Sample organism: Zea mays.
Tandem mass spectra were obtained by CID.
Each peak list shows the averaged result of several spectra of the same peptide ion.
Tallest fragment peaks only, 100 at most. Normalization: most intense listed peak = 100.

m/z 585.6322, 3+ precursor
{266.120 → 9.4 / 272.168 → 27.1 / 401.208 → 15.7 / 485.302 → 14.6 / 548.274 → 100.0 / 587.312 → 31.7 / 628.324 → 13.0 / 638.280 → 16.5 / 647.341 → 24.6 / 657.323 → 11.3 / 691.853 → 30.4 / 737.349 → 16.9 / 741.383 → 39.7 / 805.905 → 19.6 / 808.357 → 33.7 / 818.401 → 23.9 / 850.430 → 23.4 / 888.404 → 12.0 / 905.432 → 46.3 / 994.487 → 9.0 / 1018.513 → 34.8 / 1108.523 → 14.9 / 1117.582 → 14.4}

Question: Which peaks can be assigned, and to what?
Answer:
* 266.120 = internal GAH
* 272.168 = y2
* 401.208 = y3
* 548.274 = y4
* 638.280 = b7
* 647.341 = y5
* 691.853 = y13++
* 737.349 = b8
* 741.383 = y14++
* 805.905 = y15++
* 818.401 = y7
* 850.430 = b9
* 888.404 = y8-NH3
* 905.432 = y8
* 994.487 = b11
* 1018.513 = y9
* 1108.523 = b12
* 1117.582 = y10

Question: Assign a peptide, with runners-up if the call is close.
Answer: GSEVGAHVLSGNVFEPR - confident, 99%

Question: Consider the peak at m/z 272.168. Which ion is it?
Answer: Identity of m/z 272.168: y2 - the last 2 residues (PR), charge 1+.

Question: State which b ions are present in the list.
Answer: b7, b8, b9, b11 and b12.